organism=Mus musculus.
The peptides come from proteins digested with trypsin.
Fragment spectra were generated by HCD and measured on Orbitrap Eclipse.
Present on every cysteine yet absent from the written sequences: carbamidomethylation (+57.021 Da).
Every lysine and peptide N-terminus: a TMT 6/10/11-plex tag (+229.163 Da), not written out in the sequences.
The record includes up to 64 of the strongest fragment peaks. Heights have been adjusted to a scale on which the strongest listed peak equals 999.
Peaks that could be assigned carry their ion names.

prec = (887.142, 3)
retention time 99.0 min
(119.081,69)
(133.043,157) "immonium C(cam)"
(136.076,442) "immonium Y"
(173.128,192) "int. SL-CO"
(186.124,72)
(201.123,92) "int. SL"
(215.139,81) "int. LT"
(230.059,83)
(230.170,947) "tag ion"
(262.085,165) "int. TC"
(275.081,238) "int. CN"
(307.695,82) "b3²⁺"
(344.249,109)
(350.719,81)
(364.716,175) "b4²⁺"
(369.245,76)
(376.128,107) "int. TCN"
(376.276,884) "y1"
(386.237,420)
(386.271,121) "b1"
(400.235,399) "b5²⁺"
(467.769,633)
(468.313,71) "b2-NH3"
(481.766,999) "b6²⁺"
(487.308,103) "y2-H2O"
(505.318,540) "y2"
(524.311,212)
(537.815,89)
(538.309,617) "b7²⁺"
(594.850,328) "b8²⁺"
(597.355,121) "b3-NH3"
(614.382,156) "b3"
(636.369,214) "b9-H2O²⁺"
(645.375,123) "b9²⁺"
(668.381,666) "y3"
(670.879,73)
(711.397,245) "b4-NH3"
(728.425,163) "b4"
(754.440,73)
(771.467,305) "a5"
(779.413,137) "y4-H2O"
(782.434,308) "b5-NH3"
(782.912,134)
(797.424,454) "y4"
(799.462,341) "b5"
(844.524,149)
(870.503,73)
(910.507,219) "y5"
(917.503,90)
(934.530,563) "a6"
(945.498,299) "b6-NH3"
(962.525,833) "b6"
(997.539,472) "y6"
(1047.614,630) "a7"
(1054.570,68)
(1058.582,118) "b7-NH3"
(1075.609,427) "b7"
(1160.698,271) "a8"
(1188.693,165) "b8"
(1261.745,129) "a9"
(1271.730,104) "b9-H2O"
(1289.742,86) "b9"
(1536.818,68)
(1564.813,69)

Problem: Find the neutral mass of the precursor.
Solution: In daltons, 2658.404, from (m/z − 1.00728) × 3.

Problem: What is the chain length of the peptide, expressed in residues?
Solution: It contains 18 residues.

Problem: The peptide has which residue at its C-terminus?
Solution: It is lysine (K).

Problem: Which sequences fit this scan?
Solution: RVENAYILTCNVSLEYEK (99%)

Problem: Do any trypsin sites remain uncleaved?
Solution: 1 (after R1).

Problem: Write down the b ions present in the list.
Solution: b1, b3, b4, b5, b6, b7, b8 and b9.

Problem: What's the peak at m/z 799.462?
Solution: Identity of m/z 799.462: b5 - the first 5 residues (RVENA), charge 1+.